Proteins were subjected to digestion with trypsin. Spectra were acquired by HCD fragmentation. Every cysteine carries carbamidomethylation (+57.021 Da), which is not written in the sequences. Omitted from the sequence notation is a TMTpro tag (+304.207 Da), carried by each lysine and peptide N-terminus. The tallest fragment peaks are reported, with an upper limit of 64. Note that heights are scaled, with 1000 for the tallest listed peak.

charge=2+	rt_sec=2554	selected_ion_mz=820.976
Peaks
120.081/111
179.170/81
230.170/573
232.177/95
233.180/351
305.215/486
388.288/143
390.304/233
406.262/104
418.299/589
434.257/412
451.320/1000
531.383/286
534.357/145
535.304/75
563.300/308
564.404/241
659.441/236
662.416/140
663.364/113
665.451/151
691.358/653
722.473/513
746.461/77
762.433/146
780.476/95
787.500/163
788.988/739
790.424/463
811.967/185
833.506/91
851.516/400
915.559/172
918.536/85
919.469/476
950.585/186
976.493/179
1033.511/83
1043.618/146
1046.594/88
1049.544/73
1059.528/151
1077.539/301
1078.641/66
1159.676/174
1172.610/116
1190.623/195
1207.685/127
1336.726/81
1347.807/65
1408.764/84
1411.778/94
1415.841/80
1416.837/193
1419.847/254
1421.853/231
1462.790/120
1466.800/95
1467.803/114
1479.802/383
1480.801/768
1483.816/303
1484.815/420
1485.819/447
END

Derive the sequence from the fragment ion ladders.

A neutral mass of 1639.937 Da follows from the precursor at m/z 820.976 with charge 2+.

Series: y; read from: C-terminus; start: water plus a proton (19.018):
y1 451.320: +432.302 = K(+304.21)
y2 564.404: +113.084 = L/I
y3 665.451: +101.047 = T
y4 722.473: +57.022 = G
y5 851.516: +129.043 = E
y6 950.585: +99.069 = V
y7 1078.641: +128.056 = Q
y8 1207.685: +129.044 = E
MH+ minus the last y ion: 433.26 = E with the terminal +304.21

b-ion series, N-terminus onward, starting at 1.007 (a proton):
b1 434.257: +433.250 = E with the terminal +304.21
b2 563.300: +129.043 = E
b3 691.358: +128.058 = Q
b4 790.424: +99.066 = V
b5 919.469: +129.045 = E
b6 976.493: +57.024 = G
b7 1077.539: +101.046 = T
b8 1190.623: +113.084 = L/I
Delta (MH+ - H2O - last b): 432.31 = K(+304.21)

This spectrum was matched to EEQVEGTIK, which has a computed mass of 1639.928 Da. The masses do not tell L from I, so that choice is not read from the ladders.

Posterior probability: 0.99
Labelled peaks:
m/z 305.215: intact tag
m/z 406.262: a1
m/z 434.257: b1
m/z 451.320: y1
m/z 535.304: a2
m/z 563.300: b2
m/z 564.404: y2
m/z 663.364: a3
m/z 665.451: y3
m/z 691.358: b3
m/z 722.473: y4
m/z 762.433: a4
m/z 790.424: b4
m/z 811.967: p-H2O^2
m/z 833.506: y5-H2O
m/z 851.516: y5
m/z 919.469: b5
m/z 950.585: y6
m/z 976.493: b6
m/z 1049.544: a7
m/z 1059.528: b7-H2O
m/z 1077.539: b7
m/z 1078.641: y7
m/z 1172.610: b8-H2O
m/z 1190.623: b8
m/z 1207.685: y8